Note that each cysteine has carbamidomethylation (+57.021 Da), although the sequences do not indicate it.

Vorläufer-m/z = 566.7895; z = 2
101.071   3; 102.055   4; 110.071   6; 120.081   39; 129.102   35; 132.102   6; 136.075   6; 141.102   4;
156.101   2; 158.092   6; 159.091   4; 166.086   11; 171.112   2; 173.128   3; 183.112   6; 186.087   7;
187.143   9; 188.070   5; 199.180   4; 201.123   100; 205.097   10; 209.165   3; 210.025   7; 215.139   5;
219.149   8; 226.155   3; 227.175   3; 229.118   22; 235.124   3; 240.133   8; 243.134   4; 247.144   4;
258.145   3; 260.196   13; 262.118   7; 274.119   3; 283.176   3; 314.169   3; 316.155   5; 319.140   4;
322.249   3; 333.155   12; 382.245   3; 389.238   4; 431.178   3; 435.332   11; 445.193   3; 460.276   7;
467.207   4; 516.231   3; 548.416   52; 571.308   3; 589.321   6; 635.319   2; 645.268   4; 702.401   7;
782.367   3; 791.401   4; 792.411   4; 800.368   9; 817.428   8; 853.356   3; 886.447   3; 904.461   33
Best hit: DLSDLEAEKL, 99%
Modified residues: none
Calculated mass: 1131.5659 Da
From protein: Stearoyl-CoA desaturase (SCD, O00767)
Residues: 201-210
Observed mass: 1131.564 Da
Ion assignments: 132.102 is y1 +L; 260.196 is y2 +K; 389.238 is y3 +E; 460.276 is y4 +A; 589.321 is y5 +E; 702.401 is y6 +L; 817.428 is y7 +D; 904.461 is y8 +S; 229.118 is b2 +DL; 431.178 is b4 +SD; 571.308 is y5-H2O; 886.447 is y8-H2O; 201.123 is a2; 314.169 is internal-LEA; 445.193 is internal-SDLE; 102.055 is imm(E)

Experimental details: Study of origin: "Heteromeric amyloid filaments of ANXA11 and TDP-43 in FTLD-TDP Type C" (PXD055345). Source species: Homo sapiens. Sample conditions: material: prefrontal cortex, sarkosyl-insoluble filament extract; clinical group: FTLD-TDP type C; extract: sarkosyl-insoluble, chymotrypsin digest; fraction: 1. The protein sample was treated with chymotrypsin for digestion. Note that the data were acquired on Q Exactive Plus with HCD fragmentation.